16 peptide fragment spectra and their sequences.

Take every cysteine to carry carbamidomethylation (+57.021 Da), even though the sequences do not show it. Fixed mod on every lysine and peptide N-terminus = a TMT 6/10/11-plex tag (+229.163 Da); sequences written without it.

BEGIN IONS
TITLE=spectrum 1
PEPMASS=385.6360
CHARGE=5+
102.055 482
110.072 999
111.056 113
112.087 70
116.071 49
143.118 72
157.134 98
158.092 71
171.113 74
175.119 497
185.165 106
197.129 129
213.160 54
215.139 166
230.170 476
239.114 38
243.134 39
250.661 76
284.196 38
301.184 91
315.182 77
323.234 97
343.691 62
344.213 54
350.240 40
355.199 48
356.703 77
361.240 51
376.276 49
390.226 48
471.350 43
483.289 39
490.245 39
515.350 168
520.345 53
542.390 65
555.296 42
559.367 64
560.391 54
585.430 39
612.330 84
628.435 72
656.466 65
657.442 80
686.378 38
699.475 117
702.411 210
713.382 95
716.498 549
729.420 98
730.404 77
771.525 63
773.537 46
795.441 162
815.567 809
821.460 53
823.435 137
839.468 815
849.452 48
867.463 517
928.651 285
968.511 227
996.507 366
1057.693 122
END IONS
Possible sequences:
#1 NRETHEIVALKR | confident, 99%
Elemental formula: C78[13C]8H148N24[15N]2O23; Precursor mass error: +0.9 ppm; Bonds covered: 10 of 11; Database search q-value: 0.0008; Organism: Homo sapiens; Stretches of unproven order: L10-K11
Marked peaks: [(102.055, "immonium E"), (110.072, "immonium H"), (112.087, "immonium R-17"), (143.118, "VA-28 internal"), (158.092, "y_1-17"), (171.113, "VA internal"), (175.119, "y_1"), (185.165, "IV-28 internal"), (213.160, "IV internal"), (215.139, "EI-28 internal"), (230.170, "tag ion"), (239.114, "TH internal"), (243.134, "EI internal"), (250.661, "b_2^2"), (284.196, "IVA internal"), (315.182, "b_3^2"), (323.234, "y_3^2"), (344.213, "b_1"), (350.240, "y_4-17^2"), (356.703, "b_4-18^2"), (471.350, "LK internal"), (483.289, "b_2-17"), (490.245, "b_6-17^2"), (515.350, "y_2-17"), (520.345, "y_7-18^2"), (542.390, "ALK internal"), (555.296, "b_7^2"), (612.330, "b_3-17"), (628.435, "y_3-17"), (699.475, "y_4-17"), (702.411, "a_4"), (713.382, "b_4-17"), (716.498, "y_4"), (730.404, "b_4"), (815.567, "y_5"), (839.468, "a_5"), (849.452, "b_5-18"), (867.463, "b_5"), (928.651, "y_6"), (968.511, "a_6"), (996.507, "b_6"), (1057.693, "y_7")]

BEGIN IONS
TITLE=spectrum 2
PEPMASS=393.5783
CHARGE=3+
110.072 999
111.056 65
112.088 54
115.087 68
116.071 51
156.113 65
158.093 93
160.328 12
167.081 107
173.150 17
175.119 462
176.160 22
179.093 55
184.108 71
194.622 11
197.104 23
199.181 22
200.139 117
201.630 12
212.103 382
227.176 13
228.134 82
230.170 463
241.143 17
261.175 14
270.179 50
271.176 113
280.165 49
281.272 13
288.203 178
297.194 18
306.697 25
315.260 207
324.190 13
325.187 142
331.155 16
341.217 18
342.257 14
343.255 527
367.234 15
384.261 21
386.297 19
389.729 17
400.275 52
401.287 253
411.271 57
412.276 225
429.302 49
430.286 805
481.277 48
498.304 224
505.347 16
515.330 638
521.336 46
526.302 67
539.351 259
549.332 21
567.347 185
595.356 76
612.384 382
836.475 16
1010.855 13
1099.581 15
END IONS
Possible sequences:
#1 LSHPNILR | confident, 99%
Elemental formula: C50[13C]4H92N15[15N]O13; Precursor mass error: -0.3 ppm; Bonds covered: 7 of 7; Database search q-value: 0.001; Organism: Homo sapiens; Stretches of unproven order: none
Marked peaks: [(110.072, "immonium H"), (112.088, "immonium R-17"), (158.093, "y_1-17"), (175.119, "y_1"), (184.108, "PN-28 internal"), (199.181, "IL-28 internal"), (200.139, "NI-28 internal"), (212.103, "PN internal"), (227.176, "IL internal"), (228.134, "NI internal"), (230.170, "tag ion"), (271.176, "y_2-17"), (288.203, "y_2"), (306.697, "y_5^2"), (315.260, "a_1"), (325.187, "PNI internal"), (341.217, "NIL internal"), (343.255, "b_1"), (384.261, "y_3-17"), (389.729, "b_5^2"), (401.287, "y_3"), (412.276, "b_2-18"), (430.286, "b_2"), (498.304, "y_4-17"), (515.330, "y_4"), (539.351, "a_3"), (549.332, "b_3-18"), (567.347, "b_3"), (595.356, "y_5-17"), (612.384, "y_5"), (836.475, "y_7")]

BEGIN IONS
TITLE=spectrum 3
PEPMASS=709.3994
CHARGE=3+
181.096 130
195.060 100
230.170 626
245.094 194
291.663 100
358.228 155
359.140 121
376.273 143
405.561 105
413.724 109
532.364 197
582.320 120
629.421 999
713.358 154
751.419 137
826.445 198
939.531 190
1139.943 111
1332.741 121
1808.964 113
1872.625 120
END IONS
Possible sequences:
#1 QHSMILVPM[Oxidation]NTPGVK | confident, 99%
Elemental formula: C88[13C]8H162N22[15N]2O25S2; Precursor mass error: -1.4 ppm; Bonds covered: 8 of 14; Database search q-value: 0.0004; Organism: Homo sapiens; Stretches of unproven order: H2-S3, V7-T11, G13-V14
Marked peaks: [(230.170, "tag ion"), (245.094, "PM[Oxidation] internal"), (291.663, "b_3^2"), (358.228, "b_1"), (359.140, "PM[Oxidation]N internal"), (376.273, "y_1"), (413.724, "b_5^2"), (532.364, "y_3"), (582.320, "b_3"), (629.421, "y_4"), (713.358, "b_4"), (826.445, "b_5"), (939.531, "b_6")]

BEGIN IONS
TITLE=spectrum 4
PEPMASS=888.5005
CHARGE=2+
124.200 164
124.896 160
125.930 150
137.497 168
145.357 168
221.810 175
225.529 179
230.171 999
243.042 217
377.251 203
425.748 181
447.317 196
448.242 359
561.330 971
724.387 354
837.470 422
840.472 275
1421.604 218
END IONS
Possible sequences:
#1 SMLYLVTEYAK | confident, 98%
Elemental formula: C77[13C]8H136N14[15N]2O22S; Precursor mass error: -4.5 ppm; Bonds covered: 6 of 10; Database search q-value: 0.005; Organism: Homo sapiens; Stretches of unproven order: S1-M2, T7-Y9, A10-K11
Marked peaks: [(230.171, "tag ion"), (447.317, "y_2"), (448.242, "b_2"), (561.330, "b_3"), (724.387, "b_4"), (837.470, "b_5"), (840.472, "y_5")]

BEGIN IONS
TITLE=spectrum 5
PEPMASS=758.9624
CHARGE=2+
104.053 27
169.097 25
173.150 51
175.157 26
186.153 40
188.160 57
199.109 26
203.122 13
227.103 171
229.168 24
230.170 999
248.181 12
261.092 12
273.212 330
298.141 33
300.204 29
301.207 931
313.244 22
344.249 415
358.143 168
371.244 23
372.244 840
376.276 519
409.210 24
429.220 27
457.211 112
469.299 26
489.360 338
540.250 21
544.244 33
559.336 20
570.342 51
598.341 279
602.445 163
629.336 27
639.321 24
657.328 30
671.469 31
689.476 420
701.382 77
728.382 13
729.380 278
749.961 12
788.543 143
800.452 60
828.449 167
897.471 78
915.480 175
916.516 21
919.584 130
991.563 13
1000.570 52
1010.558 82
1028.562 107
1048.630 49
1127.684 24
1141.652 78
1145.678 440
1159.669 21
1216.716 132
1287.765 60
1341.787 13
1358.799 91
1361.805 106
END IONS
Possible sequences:
#1 AAPEMVSLLK | confident, 99%
Elemental formula: C63[13C]8H123N13[15N]2O18S; Precursor mass error: +0.1 ppm; Bonds covered: 9 of 9; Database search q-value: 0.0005; Organism: Homo sapiens; Stretches of unproven order: none
Marked peaks: [(104.053, "immonium M"), (169.097, "AP internal"), (199.109, "PE-28 internal"), (227.103, "PE internal"), (230.170, "tag ion"), (261.092, "EM internal"), (273.212, "a_1"), (298.141, "APE internal"), (301.207, "b_1"), (344.249, "a_2"), (358.143, "PEM internal"), (372.244, "b_2"), (376.276, "y_1"), (457.211, "PEMV internal"), (469.299, "b_3"), (489.360, "y_2"), (544.244, "PEMVS internal"), (570.342, "a_4"), (598.341, "b_4"), (602.445, "y_3"), (657.328, "PEMVSL internal"), (671.469, "y_4-18"), (689.476, "y_4"), (701.382, "a_5"), (729.380, "b_5"), (749.961, "prec-18^2"), (788.543, "y_5"), (800.452, "a_6"), (828.449, "b_6"), (897.471, "b_7-18"), (915.480, "b_7"), (919.584, "y_6"), (1000.570, "a_8"), (1010.558, "b_8-18"), (1028.562, "b_8"), (1048.630, "y_7"), (1141.652, "b_9"), (1145.678, "y_8"), (1216.716, "y_9")]

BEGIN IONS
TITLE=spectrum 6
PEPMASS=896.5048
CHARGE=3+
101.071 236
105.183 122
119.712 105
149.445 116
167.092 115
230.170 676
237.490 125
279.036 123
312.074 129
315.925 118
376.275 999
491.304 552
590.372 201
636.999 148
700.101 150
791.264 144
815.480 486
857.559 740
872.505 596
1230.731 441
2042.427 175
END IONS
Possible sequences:
#1 KVGNPFELDTQQGPQVDK | probable, 90%
Elemental formula: C111[13C]12H198N27[15N]3O36; Precursor mass error: +1.0 ppm; Bonds covered: 7 of 17; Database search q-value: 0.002; Organism: Homo sapiens; Stretches of unproven order: K1-N4, P5-E7, L8-Q12, P14-Q15
Marked peaks: [(101.071, "immonium Q"), (230.170, "tag ion"), (376.275, "y_1"), (491.304, "y_2"), (590.372, "y_3"), (815.480, "y_5"), (857.559, "b_4"), (872.505, "y_6"), (1230.731, "b_7")]

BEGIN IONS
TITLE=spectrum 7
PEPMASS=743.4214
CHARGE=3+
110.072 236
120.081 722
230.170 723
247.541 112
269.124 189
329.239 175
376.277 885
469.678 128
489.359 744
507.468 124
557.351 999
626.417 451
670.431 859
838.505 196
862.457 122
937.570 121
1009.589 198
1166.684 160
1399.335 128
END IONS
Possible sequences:
#1 VIDLPGGGAAFVM[Oxidation]EHLK | probable, 90%
Elemental formula: C96[13C]8H168N22[15N]2O27S; Precursor mass error: -0.8 ppm; Bonds covered: 7 of 16; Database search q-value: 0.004; Organism: Homo sapiens; Stretches of unproven order: I2-D3, P5-A9, A10-E14
Marked peaks: [(110.072, "immonium H"), (120.081, "immonium F"), (230.170, "tag ion"), (269.124, "PGGG internal"), (329.239, "b_1"), (376.277, "y_1"), (489.359, "y_2"), (557.351, "b_3"), (626.417, "y_3"), (670.431, "b_4"), (937.570, "y_6-64"), (1009.589, "b_9")]

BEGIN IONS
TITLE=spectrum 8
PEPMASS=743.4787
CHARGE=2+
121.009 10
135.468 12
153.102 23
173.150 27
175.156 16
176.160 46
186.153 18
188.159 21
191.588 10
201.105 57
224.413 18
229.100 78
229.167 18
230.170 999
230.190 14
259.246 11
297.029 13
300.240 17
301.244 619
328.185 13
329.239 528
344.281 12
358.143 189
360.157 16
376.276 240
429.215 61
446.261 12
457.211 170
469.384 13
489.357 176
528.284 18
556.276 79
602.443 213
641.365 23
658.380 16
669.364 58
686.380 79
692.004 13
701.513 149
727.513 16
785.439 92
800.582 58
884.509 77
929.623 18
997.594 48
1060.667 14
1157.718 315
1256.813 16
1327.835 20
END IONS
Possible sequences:
#1 VPMEVVLLK | confident, 99%
Elemental formula: C64[13C]8H126N12[15N]2O16S; Precursor mass error: +1.5 ppm; Bonds covered: 8 of 8; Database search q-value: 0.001; Organism: Homo sapiens; Stretches of unproven order: none
Marked peaks: [(201.105, "PM-28 internal"), (229.100, "PM internal"), (230.170, "tag ion"), (301.244, "a_1"), (328.185, "EVV internal"), (329.239, "b_1"), (358.143, "PME internal"), (360.157, "MEV internal"), (376.276, "y_1"), (457.211, "PMEV internal"), (489.357, "y_2"), (556.276, "PMEVV internal"), (602.443, "y_3"), (658.380, "a_4"), (669.364, "PMEVVL internal"), (686.380, "b_4"), (701.513, "y_4"), (785.439, "b_5"), (800.582, "y_5"), (884.509, "b_6"), (929.623, "y_6"), (997.594, "b_7"), (1060.667, "y_7"), (1157.718, "y_8")]

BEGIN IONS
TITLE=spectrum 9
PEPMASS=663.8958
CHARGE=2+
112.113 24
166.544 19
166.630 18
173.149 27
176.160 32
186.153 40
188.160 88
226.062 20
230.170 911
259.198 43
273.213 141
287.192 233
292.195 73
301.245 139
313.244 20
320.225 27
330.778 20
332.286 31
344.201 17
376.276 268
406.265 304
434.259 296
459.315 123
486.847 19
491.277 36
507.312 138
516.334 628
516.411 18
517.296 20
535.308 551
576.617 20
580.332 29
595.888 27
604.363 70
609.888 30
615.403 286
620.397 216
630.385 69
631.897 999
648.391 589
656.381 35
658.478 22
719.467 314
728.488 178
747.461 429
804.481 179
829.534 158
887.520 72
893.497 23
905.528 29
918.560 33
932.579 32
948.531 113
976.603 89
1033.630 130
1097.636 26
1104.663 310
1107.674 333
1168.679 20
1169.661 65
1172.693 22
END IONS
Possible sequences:
#1 GFTLVGM[Oxidation]K | confident, 99%
Elemental formula: C55[13C]8H105N11[15N]2O15S; Precursor mass error: -0.9 ppm; Bonds covered: 7 of 7; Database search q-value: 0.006; Organism: Homo sapiens; Stretches of unproven order: none
Marked peaks: [(230.170, "tag ion"), (259.198, "a_1"), (287.192, "b_1"), (376.276, "y_1"), (406.265, "a_2"), (434.259, "b_2"), (459.315, "y_2-64"), (507.312, "a_3"), (516.334, "y_3-64"), (517.296, "b_3-18"), (535.308, "b_3"), (580.332, "y_3"), (615.403, "y_4-64"), (620.397, "a_4"), (630.385, "b_4-18"), (631.897, "prec-64^2"), (648.391, "b_4"), (719.467, "a_5"), (728.488, "y_5-64"), (747.461, "b_5"), (804.481, "b_6"), (829.534, "y_6-64"), (887.520, "b_7-64"), (976.603, "y_7-64")]

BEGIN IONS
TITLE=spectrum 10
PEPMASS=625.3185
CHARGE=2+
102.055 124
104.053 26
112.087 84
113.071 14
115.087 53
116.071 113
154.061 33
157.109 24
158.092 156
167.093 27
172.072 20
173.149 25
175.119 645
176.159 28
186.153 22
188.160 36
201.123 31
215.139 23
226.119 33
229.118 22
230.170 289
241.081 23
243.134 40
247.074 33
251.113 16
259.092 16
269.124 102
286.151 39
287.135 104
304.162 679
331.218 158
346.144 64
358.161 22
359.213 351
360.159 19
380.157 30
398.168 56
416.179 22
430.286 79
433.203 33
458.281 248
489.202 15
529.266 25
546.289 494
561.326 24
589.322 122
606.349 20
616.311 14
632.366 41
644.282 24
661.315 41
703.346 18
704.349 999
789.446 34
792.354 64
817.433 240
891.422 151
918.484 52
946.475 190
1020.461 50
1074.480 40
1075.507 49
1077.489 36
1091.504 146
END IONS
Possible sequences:
#1 EVMDLEER | confident, 99%
Elemental formula: C49[13C]4H89N12[15N]O19S; Precursor mass error: +0.1 ppm; Bonds covered: 7 of 7; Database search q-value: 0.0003; Organism: Homo sapiens; Stretches of unproven order: none
Marked peaks: [(102.055, "immonium E"), (104.053, "immonium M"), (112.087, "immonium R-17"), (157.109, "y_1-18"), (158.092, "y_1-17"), (175.119, "y_1"), (201.123, "DL-28 internal"), (215.139, "LE-28 internal"), (229.118, "DL internal"), (230.170, "tag ion"), (241.081, "EE-18 internal"), (243.134, "LE internal"), (247.074, "MD internal"), (259.092, "EE internal"), (286.151, "y_2-18"), (287.135, "y_2-17"), (304.162, "y_2"), (331.218, "a_1"), (346.144, "VMD internal"), (358.161, "DLE internal"), (359.213, "b_1"), (360.159, "MDL internal"), (416.179, "y_3-17"), (430.286, "a_2"), (433.203, "y_3"), (458.281, "b_2"), (489.202, "MDLE internal"), (529.266, "y_4-17"), (546.289, "y_4"), (561.326, "a_3"), (589.322, "b_3"), (616.311, "prec-18^2"), (644.282, "y_5-17"), (661.315, "y_5"), (704.349, "b_4"), (792.354, "y_6"), (817.433, "b_5"), (891.422, "y_7"), (918.484, "a_6"), (946.475, "b_6")]

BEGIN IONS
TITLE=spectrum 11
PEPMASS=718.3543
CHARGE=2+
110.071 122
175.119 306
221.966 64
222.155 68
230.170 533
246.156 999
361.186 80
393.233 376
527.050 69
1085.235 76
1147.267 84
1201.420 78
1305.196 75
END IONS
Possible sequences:
#1 YITHESDDAR | probable, 90%
Elemental formula: C58[13C]4H95N16[15N]O22; Precursor mass error: -0.1 ppm; Bonds covered: 4 of 9; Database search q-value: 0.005; Stretches of unproven order: I2-D7
Marked peaks: [(110.071, "immonium H"), (175.119, "y_1"), (230.170, "tag ion"), (246.156, "y_2"), (361.186, "y_3"), (393.233, "b_1")]

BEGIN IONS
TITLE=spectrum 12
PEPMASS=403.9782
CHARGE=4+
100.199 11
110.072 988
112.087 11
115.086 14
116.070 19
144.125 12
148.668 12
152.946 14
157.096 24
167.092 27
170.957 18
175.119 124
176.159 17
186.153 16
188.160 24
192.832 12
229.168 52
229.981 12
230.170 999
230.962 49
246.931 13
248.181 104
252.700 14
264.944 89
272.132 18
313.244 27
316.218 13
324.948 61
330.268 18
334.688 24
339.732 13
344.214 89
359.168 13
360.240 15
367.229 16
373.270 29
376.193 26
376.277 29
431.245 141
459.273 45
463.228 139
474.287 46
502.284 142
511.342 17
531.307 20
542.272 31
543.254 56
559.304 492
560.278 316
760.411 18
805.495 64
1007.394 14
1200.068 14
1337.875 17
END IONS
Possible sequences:
#1 NSAGHKPSSNR | confident, 99%
Elemental formula: C61[13C]8H115N21[15N]2O21; Precursor mass error: -0.6 ppm; Bonds covered: 9 of 10; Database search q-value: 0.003; Organism: Homo sapiens; Stretches of unproven order: S9-N10
Marked peaks: [(110.072, "immonium H"), (112.087, "immonium R-17"), (175.119, "y_1"), (230.170, "tag ion"), (316.218, "a_1"), (344.214, "b_1"), (359.168, "y_3-17"), (376.193, "y_3"), (431.245, "b_2"), (459.273, "y_6^2"), (463.228, "y_4"), (474.287, "a_3"), (502.284, "b_3"), (531.307, "a_4"), (543.254, "y_5-17"), (559.304, "b_4"), (560.278, "y_5")]

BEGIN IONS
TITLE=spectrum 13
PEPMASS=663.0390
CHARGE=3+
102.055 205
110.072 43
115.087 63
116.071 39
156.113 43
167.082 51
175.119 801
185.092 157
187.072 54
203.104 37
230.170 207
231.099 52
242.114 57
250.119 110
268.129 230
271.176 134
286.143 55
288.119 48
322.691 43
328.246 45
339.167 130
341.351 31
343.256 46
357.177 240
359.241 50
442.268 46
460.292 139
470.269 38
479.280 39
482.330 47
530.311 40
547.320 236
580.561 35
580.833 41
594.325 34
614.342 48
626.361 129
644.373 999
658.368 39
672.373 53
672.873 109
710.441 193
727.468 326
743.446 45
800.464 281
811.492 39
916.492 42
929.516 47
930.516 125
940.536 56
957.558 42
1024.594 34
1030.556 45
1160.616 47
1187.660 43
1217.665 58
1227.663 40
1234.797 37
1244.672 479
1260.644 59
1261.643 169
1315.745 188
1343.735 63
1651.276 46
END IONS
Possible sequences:
#1 IRLDTETEGVPSTAIR | confident, 99%
Elemental formula: C82[13C]4H148N23[15N]O29; Precursor mass error: +0.2 ppm; Bonds covered: 11 of 15; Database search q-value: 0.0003; Organism: Homo sapiens; Stretches of unproven order: R2-D4, T5-E6, A14-I15
Marked peaks: [(102.055, "immonium E"), (167.082, "PS-18 internal"), (175.119, "y_1"), (185.092, "PS internal"), (187.072, "EG internal"), (203.104, "TE-28 internal"), (230.170, "tag ion"), (231.099, "TE internal"), (268.129, "EGV-18 internal"), (271.176, "y_2-17"), (286.143, "EGV internal"), (288.119, "TEG internal"), (322.691, "y_6^2"), (343.256, "b_1"), (357.177, "PSTA internal"), (359.241, "y_3"), (460.292, "y_4"), (479.280, "b_6^2"), (482.330, "b_2-17"), (547.320, "y_5"), (594.325, "b_8^2"), (626.361, "y_6-18"), (644.373, "y_6"), (672.373, "b_10^2"), (710.441, "b_4-17"), (727.468, "b_4"), (743.446, "y_7"), (800.464, "y_8"), (811.492, "b_5-17"), (929.516, "y_9"), (940.536, "b_6-17"), (957.558, "b_6"), (1030.556, "y_10"), (1187.660, "b_8"), (1244.672, "b_9"), (1260.644, "y_12"), (1315.745, "a_10"), (1343.735, "b_10")]

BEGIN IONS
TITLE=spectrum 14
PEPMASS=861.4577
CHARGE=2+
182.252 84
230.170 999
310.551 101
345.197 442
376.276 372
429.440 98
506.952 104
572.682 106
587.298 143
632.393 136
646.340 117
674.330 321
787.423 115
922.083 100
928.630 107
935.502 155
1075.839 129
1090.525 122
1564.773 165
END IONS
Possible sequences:
#1 DQNSLSSEQQK | confident, 99%
Elemental formula: C65[13C]8H122N18[15N]2O27; Precursor mass error: +0.6 ppm; Bonds covered: 6 of 10; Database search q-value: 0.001; Organism: Homo sapiens; Stretches of unproven order: Q2-N3, S6-E8
Marked peaks: [(230.170, "tag ion"), (345.197, "b_1"), (376.276, "y_1"), (587.298, "b_3"), (632.393, "y_3"), (646.340, "a_4"), (674.330, "b_4"), (787.423, "b_5"), (935.502, "y_6"), (1090.525, "b_8")]

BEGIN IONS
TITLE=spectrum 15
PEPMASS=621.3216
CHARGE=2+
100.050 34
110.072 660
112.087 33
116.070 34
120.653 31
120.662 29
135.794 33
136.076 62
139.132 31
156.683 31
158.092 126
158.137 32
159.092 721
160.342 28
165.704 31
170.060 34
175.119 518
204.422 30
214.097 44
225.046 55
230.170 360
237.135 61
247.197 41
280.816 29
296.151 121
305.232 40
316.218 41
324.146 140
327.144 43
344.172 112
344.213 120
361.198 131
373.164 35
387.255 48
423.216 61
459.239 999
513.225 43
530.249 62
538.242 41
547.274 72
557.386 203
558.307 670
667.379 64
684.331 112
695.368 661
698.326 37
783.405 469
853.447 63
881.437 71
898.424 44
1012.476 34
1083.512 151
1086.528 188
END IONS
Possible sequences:
#1 NDVHWWR | confident, 99%
Elemental formula: C55[13C]4H81N16[15N]O13; Precursor mass error: -1.4 ppm; Bonds covered: 6 of 6; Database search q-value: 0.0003; Organism: Homo sapiens; Stretches of unproven order: none
Marked peaks: [(110.072, "immonium H"), (112.087, "immonium R-17"), (158.092, "y_1-17"), (159.092, "immonium W"), (175.119, "y_1"), (230.170, "tag ion"), (237.135, "VH internal"), (296.151, "HW-28 internal"), (316.218, "a_1"), (324.146, "HW internal"), (344.172, "y_2-17"), (344.213, "b_1"), (361.198, "y_2"), (373.164, "WW internal"), (423.216, "VHW internal"), (459.239, "b_2"), (530.249, "y_3-17"), (538.242, "DVHW internal"), (547.274, "y_3"), (558.307, "b_3"), (684.331, "y_4"), (695.368, "b_4"), (783.405, "y_5"), (853.447, "a_5"), (881.437, "b_5"), (898.424, "y_6")]

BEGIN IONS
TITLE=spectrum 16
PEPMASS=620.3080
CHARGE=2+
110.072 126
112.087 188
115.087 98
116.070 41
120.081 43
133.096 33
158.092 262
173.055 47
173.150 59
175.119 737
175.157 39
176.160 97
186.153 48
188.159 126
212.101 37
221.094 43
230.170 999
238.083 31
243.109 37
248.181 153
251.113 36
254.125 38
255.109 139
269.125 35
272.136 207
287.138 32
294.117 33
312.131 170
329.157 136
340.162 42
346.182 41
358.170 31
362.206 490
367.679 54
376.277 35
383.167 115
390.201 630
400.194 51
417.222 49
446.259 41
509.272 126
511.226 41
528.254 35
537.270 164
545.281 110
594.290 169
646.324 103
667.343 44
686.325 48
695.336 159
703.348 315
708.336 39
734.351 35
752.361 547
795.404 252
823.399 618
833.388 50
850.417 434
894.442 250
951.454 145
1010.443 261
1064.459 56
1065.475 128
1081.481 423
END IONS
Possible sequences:
#1 CFGTGAAGNR | confident, 99%
Elemental formula: C48[13C]4H83N16[15N]O16S; Precursor mass error: -1.2 ppm; Bonds covered: 9 of 9; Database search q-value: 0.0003; Organism: Homo sapiens; Stretches of unproven order: none
Marked peaks: [(112.087, "immonium R-17"), (120.081, "immonium F"), (158.092, "y_1-17"), (175.119, "y_1"), (230.170, "tag ion"), (243.109, "AGN internal"), (272.136, "y_2-17"), (329.157, "y_3-17"), (346.182, "y_3"), (362.206, "a_1"), (390.201, "b_1"), (400.194, "y_4-17"), (417.222, "y_4"), (509.272, "a_2"), (528.254, "y_6-17"), (537.270, "b_2"), (545.281, "y_6"), (594.290, "b_3"), (646.324, "y_7"), (667.343, "a_4"), (686.325, "y_8-17"), (695.336, "b_4"), (703.348, "y_8"), (734.351, "b_5-18"), (752.361, "b_5"), (795.404, "a_6"), (823.399, "b_6"), (833.388, "y_9-17"), (850.417, "y_9"), (894.442, "b_7"), (951.454, "b_8")]

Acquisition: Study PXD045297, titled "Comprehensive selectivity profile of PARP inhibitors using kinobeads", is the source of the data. Sample origin: Homo sapiens. The enzyme used for digestion was trypsin.